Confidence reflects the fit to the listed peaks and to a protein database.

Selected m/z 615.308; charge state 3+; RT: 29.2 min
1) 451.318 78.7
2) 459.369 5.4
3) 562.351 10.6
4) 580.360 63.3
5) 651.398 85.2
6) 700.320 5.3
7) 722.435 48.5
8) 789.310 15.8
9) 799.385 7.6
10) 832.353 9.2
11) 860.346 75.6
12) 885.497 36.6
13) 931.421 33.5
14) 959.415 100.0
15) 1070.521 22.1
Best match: C(cam)PRC(cam)SQAVYAAEK(tmtpro)
Assignment confidence: very strong
Not ruled out: none
Source protein: Cysteine and glycine-rich protein 1 (CSRP1, P21291) | Location: 119-131 | Taxon: Homo sapiens | Residues the ladder does not order: C1-Q6
Ion assignments: 451.318: y1+ | 562.351: y2-H2O+ | 580.360: y2+ | 651.398: y3+ | 700.320: int. PRC(cam)SQA | 722.435: y4+ | 789.310: b6+ | 832.353: a7+ | 860.346: b7+ | 885.497: y5+ | 931.421: a8+ | 959.415: b8+

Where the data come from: Source organism: Homo sapiens. The study asks how cancer-associated fibroblasts make EML4-ALK-driven non-small cell lung cancer cells resistant to ALK kinase inhibitors. Cell-type-specific labelling with amino acid precursors (CTAP) was combined with TMTpro 16-plex expression proteomics to compare cancer cells in monoculture and in coculture with fibroblasts, treated with vehicle (DMSO) or an ALK inhibitor, with 4 replicates each. All runs here are high-pH fractions of one multiplexed pool. Recorded for this sample: run type: fraction series; extract: whole proteome (no phospho-enrichment); tmt channels: vehicle (DMSO) or ALK inhibitor (AL1), monoculture or coculture with fibroblasts, 4 replicates each; fraction: 06. Digestion: trypsin. Note that the instrument was Q Exactive.